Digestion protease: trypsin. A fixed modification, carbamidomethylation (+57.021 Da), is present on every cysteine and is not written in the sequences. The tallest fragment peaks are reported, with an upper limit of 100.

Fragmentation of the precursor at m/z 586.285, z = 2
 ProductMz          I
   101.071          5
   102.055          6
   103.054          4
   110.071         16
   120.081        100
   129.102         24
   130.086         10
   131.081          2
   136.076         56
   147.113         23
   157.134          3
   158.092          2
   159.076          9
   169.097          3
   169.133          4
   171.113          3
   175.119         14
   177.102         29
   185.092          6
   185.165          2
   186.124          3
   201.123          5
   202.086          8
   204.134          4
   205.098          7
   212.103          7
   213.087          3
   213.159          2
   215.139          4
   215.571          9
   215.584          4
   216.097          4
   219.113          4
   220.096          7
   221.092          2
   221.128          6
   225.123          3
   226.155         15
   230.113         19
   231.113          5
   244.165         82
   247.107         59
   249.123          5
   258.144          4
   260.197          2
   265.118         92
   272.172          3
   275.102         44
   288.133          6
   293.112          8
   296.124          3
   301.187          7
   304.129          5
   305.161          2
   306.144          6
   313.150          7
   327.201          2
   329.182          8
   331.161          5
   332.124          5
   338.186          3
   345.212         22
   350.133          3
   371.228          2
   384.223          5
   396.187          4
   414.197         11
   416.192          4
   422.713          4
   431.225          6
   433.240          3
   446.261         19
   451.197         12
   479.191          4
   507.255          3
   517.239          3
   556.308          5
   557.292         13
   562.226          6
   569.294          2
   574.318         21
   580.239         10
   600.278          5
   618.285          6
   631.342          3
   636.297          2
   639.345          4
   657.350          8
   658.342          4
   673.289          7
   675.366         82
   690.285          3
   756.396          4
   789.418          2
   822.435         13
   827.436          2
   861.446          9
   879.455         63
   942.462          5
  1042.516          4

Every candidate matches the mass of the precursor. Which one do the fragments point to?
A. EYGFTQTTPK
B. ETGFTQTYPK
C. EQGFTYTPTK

A (EYGFTQTTPK). In terms of matched b and y ions, the counts are 12 for A, 3 for B and 5 for C.

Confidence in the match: 0.99
Annotated peaks:
imm(Q)	101.071
a1	102.055
imm(F)	120.081
y1-18	129.102
y1-17	130.086
imm(Y)	136.076
y1	147.113
int. GF-28	177.102
int. GF	205.098
int. TQ-18	212.103
int. YG	221.092
int. FT-28	221.128
y2-18	226.155
int. TQ	230.113
int. FT-18	231.113
y2	244.165
int. FT	249.123
a2	265.118
b2-18	275.102
int. GFT-18	288.133
b2	293.112
int. GFT	306.144
int. TQT-18	313.150
y3-18	327.201
y6-18(2+)	329.182
int. TQT	331.161
b3-18	332.124
y6(2+)	338.186
y3	345.212
b3	350.133
y8-18(2+)	431.225
y4	446.261
b4-18	479.191
y5-18	556.308
y5-17	557.292
y5	574.318
b5-18	580.239
y6-18	657.350
y6-17	658.342
y6	675.366
y7	822.435
y8-18	861.446
y8	879.455
y9	1042.516